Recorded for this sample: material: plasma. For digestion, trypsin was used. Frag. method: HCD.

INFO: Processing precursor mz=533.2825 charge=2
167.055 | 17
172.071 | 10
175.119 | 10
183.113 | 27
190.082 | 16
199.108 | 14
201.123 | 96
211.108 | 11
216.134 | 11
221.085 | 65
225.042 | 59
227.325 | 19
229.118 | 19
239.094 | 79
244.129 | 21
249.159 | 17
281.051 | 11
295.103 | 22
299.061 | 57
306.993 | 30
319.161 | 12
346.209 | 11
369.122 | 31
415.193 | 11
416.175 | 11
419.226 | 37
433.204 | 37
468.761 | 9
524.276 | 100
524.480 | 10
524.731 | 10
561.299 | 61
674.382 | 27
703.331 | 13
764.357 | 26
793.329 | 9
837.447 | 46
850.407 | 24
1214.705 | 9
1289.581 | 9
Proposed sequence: EVYIKNGDK (almost certain, 99%)
Monoisotopic mass: 1064.5502 Da
Mass error: +0.2 ppm
Backbone bonds with an ion: 6 of 8
Neutral mass: 1064.550 Da
Order not shown by the fragments: G7-K9
Ions assigned: 172.07 (NG internal), 201.12 (a2), 211.11 (b2-H2O), 229.12 (b2), 244.13 (y2-H2O), 319.16 (y3), 415.19 (y4-H2O), 416.18 (y4-NH3), 419.23 (y7++), 433.20 (y4), 468.76 (y8++), 524.28 (precursor-H2O++), 561.30 (y5), 674.38 (y6), 837.45 (y7)